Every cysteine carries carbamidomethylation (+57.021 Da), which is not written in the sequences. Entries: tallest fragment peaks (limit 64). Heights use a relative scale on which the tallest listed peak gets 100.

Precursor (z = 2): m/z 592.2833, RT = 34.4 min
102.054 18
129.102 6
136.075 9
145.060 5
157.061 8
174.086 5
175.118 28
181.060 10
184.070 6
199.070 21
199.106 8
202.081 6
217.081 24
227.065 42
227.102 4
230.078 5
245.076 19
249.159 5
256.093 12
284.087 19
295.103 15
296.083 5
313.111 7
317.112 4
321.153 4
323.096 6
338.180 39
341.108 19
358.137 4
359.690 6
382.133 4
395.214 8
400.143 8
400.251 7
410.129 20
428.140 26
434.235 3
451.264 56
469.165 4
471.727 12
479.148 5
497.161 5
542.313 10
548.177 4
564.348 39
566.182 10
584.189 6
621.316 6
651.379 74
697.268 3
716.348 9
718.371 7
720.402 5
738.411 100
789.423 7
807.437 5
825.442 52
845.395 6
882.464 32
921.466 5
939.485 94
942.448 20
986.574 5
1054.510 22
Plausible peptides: {"EN[Deamidated]GGSSSILYR": "almost certain"}
Chemical formula: C49H78N14O20; Theoretical neutral mass: 1182.5517 Da; Precursor error: +0.3 ppm; Intensity explained: 72%; Bond coverage: 10 of 10; Protein: Beta-2-syntrophin (SNTB2, Q13425); Position in protein: 472-482; Order not shown by the fragments: none
Identified fragments: {"a1": 102.05, "imm(Y)": 136.08, "GS internal": 145.06, "y1": 175.12, "GGS-H2O internal": 184.07, "GGS internal": 202.08, "a2": 217.08, "b2-H2O": 227.07, "N[Deamidated]GG internal": 230.08, "b2": 245.08, "b3-H2O": 284.09, "y2-NH3": 321.15, "y2": 338.18, "b4-H2O": 341.11, "b5-H2O": 428.14, "y3-NH3": 434.24, "y3": 451.26, "y4": 564.35, "y5": 651.38, "y6-H2O": 720.40, "y6": 738.41, "y7-H2O": 807.44, "y7": 825.44, "y8": 882.46, "y9-H2O": 921.47, "y9": 939.49, "y10": 1054.51}

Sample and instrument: The sample was taken from Homo sapiens. enzyme=trypsin. Fragmentation method: HCD.